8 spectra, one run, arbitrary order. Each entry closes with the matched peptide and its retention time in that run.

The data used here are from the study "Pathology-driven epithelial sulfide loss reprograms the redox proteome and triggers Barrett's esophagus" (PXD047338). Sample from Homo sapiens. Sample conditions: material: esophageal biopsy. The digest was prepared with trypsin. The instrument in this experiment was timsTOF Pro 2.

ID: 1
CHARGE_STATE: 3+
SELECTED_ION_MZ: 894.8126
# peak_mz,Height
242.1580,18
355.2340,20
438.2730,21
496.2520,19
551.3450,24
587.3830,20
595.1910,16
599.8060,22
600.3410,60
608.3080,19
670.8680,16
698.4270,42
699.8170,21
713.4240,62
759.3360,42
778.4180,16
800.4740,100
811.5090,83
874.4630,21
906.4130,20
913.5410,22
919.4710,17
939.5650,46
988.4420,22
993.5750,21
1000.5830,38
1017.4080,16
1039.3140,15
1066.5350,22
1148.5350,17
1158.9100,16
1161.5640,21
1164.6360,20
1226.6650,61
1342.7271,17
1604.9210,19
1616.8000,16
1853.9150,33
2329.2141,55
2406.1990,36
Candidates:
- LQLPVFLQQM(+15.99)QNPESLSILTNPR (99%)
Fragment assignments: 600.34 -> y5 | 713.42 -> y6 | 800.47 -> y7 | 913.54 -> y8 | 1000.58 -> y9 | 1226.67 -> y11 | 670.87 -> y12²⁺ | 1066.54 -> y18²⁺ | 355.23 -> b3 | 551.35 -> b5 | 698.43 -> b6 | 811.51 -> b7 | 939.57 -> b8 | 1342.73 -> b11 | 1853.92 -> y16-H2O | 438.27 -> int QLPV
Eluted at 131.4 min

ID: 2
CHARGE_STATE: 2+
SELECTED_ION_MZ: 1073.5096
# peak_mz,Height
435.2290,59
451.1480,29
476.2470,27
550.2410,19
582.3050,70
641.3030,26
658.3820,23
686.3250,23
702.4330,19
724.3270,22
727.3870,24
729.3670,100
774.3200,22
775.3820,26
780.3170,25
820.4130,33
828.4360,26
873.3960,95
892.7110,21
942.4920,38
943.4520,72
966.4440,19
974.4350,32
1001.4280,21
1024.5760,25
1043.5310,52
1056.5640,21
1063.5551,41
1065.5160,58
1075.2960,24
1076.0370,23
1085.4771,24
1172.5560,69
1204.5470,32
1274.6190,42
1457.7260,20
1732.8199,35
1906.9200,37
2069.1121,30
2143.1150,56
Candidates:
- (-17.03)-QLVTSM(+15.99)DVTETNVFFYPR (99%)
Fragment assignments: 435.23 -> y3 | 582.31 -> y4 | 729.37 -> y5 | 828.44 -> y6 | 942.49 -> y7 | 1043.53 -> y8 | 1172.56 -> y9 | 774.32 -> b7 | 873.40 -> b8 | 974.44 -> b9 | 1204.55 -> b11 | 641.30 -> b6-H2O | 1085.48 -> b10-H2O | 451.15 -> int TSM(+15.99)D
Eluted at 121.5 min

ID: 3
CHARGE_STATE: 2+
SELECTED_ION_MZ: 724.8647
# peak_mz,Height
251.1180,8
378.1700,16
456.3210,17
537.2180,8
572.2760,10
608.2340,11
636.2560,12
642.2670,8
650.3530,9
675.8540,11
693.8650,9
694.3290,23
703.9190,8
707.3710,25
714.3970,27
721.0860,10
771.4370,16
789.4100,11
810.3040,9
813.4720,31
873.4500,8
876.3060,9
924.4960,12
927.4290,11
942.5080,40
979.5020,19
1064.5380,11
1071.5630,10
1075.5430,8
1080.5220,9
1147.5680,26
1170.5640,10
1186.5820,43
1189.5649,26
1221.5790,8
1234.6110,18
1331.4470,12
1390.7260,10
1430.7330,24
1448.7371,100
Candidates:
- VYDEEVEEPVLK (99%)
Fragment assignments: 456.32 -> y4 | 714.40 -> y6 | 813.47 -> y7 | 942.51 -> y8 | 1071.56 -> y9 | 1186.58 -> y10 | 378.17 -> b3 | 636.26 -> b5 | 924.50 -> y8-H2O
Eluted at 56.2 min

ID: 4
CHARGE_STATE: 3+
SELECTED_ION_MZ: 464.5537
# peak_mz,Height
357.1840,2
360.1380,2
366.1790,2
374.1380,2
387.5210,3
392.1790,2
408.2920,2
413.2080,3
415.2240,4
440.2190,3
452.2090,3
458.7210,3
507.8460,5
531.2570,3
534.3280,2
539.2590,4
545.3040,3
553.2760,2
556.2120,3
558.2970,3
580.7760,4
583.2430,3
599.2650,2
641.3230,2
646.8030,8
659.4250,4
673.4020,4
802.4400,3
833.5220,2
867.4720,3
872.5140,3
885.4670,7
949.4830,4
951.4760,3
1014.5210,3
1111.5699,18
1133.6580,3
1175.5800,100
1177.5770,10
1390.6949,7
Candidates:
- TDPEM(+15.99)EKELQR (99%)
Fragment assignments: 545.30 -> y4 | 673.40 -> y5 | 802.44 -> y6 | 949.48 -> y7 | 1175.58 -> y9 | 1014.52 -> y8-CH4SO | 531.26 -> y8-NH3²⁺ | 374.14 -> int PEM(+15.99)
Eluted at 15.4 min

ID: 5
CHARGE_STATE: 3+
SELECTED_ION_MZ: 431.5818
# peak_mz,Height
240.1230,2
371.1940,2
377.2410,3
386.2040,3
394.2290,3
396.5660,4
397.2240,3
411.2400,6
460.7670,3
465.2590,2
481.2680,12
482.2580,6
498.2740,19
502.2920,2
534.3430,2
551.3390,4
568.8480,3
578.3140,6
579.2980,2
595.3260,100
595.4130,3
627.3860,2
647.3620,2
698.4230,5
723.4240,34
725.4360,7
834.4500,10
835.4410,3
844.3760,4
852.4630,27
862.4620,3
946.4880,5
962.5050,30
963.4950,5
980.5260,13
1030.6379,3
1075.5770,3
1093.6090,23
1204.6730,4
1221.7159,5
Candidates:
- AKLQEKPSHVR (99%)
Fragment assignments: 411.24 -> y3 | 498.27 -> y4 | 595.33 -> y5 | 723.42 -> y6 | 852.46 -> y7 | 980.53 -> y8 | 1093.61 -> y9 | 1221.72 -> y10 | 698.42 -> b6 | 578.31 -> y5-NH3 | 834.45 -> y7-H2O | 835.44 -> y7-NH3 | 962.51 -> y8-H2O | 963.50 -> y8-NH3 | 482.26 -> y8-NH3²⁺ | 1204.67 -> y10-NH3 | 371.19 -> int LQE | 386.20 -> int QEK
Eluted at 4.6 min

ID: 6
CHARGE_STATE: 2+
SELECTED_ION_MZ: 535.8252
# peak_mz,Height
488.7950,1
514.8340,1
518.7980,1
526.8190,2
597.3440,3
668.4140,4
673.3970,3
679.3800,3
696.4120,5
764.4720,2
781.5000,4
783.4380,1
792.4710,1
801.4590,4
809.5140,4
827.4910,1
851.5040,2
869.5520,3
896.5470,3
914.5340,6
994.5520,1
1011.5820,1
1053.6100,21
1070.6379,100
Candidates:
- RLQQAVLSR (99%)
Fragment assignments: 673.40 -> y6 | 801.46 -> y7 | 914.53 -> y8 | 597.34 -> b5 | 696.41 -> b6 | 809.51 -> b7 | 896.55 -> b8 | 783.44 -> y7-H2O | 679.38 -> b6-NH3 | 792.47 -> b7-NH3 | 668.41 -> a6 | 781.50 -> a7 | 526.82 -> prec-H2O²⁺ | 1070.64 -> prec
Eluted at 23.2 min

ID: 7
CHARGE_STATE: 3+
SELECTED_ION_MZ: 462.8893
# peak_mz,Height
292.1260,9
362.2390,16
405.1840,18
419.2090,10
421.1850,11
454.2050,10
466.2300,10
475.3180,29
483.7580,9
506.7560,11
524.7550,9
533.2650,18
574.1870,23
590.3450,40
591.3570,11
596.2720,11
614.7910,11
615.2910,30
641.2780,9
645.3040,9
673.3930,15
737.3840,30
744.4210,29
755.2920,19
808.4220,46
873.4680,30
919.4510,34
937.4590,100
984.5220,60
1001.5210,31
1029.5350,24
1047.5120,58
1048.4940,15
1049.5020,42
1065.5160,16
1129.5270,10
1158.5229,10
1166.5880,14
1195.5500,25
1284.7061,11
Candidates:
- SAYQEAM(+15.99)DISKK (99%)
Fragment assignments: 362.24 -> y3 | 475.32 -> y4 | 590.35 -> y5 | 737.38 -> y6 | 808.42 -> y7 | 937.46 -> y8 | 1065.52 -> y9 | 533.27 -> y9²⁺ | 614.79 -> y10²⁺ | 744.42 -> y7-CH4SO | 919.45 -> y8-H2O | 1001.52 -> y9-CH4SO | 1047.51 -> y9-H2O | 1048.49 -> y9-NH3 | 524.76 -> y9-NH3²⁺ | 292.13 -> int YQ
Eluted at 27.8 min

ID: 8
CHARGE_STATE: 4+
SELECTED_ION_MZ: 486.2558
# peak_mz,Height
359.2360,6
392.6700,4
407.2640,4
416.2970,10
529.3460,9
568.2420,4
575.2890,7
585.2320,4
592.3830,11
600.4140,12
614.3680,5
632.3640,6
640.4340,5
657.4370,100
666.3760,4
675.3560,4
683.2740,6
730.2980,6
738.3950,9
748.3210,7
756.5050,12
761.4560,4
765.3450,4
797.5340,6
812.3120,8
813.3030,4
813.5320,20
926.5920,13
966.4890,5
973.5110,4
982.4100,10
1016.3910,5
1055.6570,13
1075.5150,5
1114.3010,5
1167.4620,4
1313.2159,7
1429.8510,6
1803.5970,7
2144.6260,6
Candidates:
- GFDEYM(+15.99)KELGVGIALRK (99%)
Fragment assignments: 416.30 -> y3 | 600.41 -> y5 | 657.44 -> y6 | 756.51 -> y7 | 813.53 -> y8 | 407.26 -> y8²⁺ | 926.59 -> y9 | 1055.66 -> y10 | 592.38 -> y11²⁺ | 1016.39 -> b8 | 1429.85 -> y13-CH4SO | 585.23 -> b10-NH3²⁺ | 568.24 -> int EYM(+15.99)K
Eluted at 78.2 min